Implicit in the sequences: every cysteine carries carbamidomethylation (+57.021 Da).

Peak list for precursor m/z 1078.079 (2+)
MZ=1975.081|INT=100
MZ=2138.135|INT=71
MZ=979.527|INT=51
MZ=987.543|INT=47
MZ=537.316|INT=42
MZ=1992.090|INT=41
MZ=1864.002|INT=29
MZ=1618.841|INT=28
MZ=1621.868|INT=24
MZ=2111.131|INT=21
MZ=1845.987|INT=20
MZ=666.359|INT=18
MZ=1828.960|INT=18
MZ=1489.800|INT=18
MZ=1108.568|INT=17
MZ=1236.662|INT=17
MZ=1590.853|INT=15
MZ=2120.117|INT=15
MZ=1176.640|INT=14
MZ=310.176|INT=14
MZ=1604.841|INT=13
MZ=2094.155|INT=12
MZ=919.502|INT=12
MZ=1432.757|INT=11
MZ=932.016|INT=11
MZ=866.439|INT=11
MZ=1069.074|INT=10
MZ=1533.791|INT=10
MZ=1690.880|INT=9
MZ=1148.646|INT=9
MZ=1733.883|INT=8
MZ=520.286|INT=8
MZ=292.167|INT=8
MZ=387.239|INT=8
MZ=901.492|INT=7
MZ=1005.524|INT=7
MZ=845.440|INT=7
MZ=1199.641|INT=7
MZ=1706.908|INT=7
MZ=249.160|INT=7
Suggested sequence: KYLEATGRKEIAEEARKY, 99%
Calculated mass: 2154.1433 Da
Bonds covered: 11 of 17
Source protein: Probable aconitate hydratase, mitochondrial (aco-2, P34455)
Species: Caenorhabditis elegans
Precursor neutral mass: 2154.143 Da
Order not fixed by the main ion series: K1-Y2, L3-E4, A5-R8, A12-E13
Peak annotations: 310.18 = y_2 | 537.32 = y_4 | 666.36 = y_5 | 866.44 = y_7 | 979.53 = y_8 | 1108.57 = y_9 | 1236.66 = y_10 | 1621.87 = y_14 | 1864.00 = y_16 | 292.17 = b_2 | 919.50 = b_8 | 1176.64 = b_10 | 1489.80 = b_13 | 1618.84 = b_14 | 845.44 = b_15(2+) | 1845.99 = b_16 | 987.54 = b_17(2+) | 520.29 = y_4-NH3 | 1432.76 = y_12-NH3 | 1604.84 = y_14-NH3 | 1733.88 = y_15-NH3 | 1005.52 = y_17-NH3(2+) | 387.24 = b_3-H2O | 901.49 = b_8-H2O | 1828.96 = b_16-NH3 | 1148.65 = a_10 | 1590.85 = a_14 | 1069.07 = precursor-H2O(2+)

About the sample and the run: The sample was sourced from Caenorhabditis elegans. Recorded for this sample: strain: syp-4::ha(ie29); gfp::cosa-1(meIs8); genotype: HA-tagged SYP-4, GFP-tagged COSA-1; material: meiotic nuclei from germline; time: young adult (48 hours after L1); medium: peptone-enriched nematode growth medium with E. coli OP50; treatment: bait: anti-HA antibody (SYP-4::HA); extract: anti-HA immunoprecipitation, in-gel digestion. Cleaved with chymotrypsin.